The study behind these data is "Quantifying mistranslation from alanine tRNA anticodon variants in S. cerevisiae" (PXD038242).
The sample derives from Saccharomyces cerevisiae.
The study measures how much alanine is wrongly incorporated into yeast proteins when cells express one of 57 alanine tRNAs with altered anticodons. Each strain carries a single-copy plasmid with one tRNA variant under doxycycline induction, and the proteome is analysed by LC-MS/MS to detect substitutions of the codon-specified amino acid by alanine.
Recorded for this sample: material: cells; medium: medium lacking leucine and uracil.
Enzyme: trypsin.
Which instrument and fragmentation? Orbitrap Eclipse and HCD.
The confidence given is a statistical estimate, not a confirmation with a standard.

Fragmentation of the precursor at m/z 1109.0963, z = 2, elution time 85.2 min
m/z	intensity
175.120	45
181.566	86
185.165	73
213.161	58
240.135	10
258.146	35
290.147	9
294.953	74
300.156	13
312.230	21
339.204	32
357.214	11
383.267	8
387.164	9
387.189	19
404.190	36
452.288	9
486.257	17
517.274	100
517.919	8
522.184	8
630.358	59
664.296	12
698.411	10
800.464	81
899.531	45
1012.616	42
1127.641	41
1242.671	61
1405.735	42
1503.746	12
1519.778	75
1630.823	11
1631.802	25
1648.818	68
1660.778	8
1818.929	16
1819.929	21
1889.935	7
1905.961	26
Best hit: VIVSK[+42.0106]ENYDDLVK[+42.0106]ILNDR 90%
Mods: acetylation on K5 and acetylation on K13; Formula: C98H161N25O33; Share of listed intensity explained: 84%; Bond coverage: 16 of 17; Protein: Putative aldehyde dehydrogenase-like protein YHR039C (MSC7, P38694); Protein positions: 395-412; Precursor neutral mass: 2216.178 Da; Residues the ladder does not order: V1-I2
Fragment ions: 175.120 = y1; 290.147 = y2; 404.190 = y3; 517.274 = y4; 630.358 = y5; 800.464 = y6; 899.531 = y7; 1012.616 = y8; 1127.641 = y9; 1242.671 = y10; 1405.735 = y11; 1519.778 = y12; 1648.818 = y13; 1818.929 = y14; 1905.961 = y15; 213.161 = b2; 312.230 = b3; 698.411 = b6; 387.164 = y3-17; 1630.823 = y13-18; 1631.802 = y13-17; 185.165 = a2; 240.135 = internal-SK[+42.0106]-18; 258.146 = internal-SK[+42.0106]; 300.156 = internal-K[+42.0106]E; 339.204 = internal-VSK[+42.0106]-18; 357.214 = internal-VSK[+42.0106]; 383.267 = internal-LVK[+42.0106]; 387.189 = internal-SK[+42.0106]E; 486.257 = internal-VSK[+42.0106]E; 522.184 = internal-ENYD; 1819.929 = y14 13C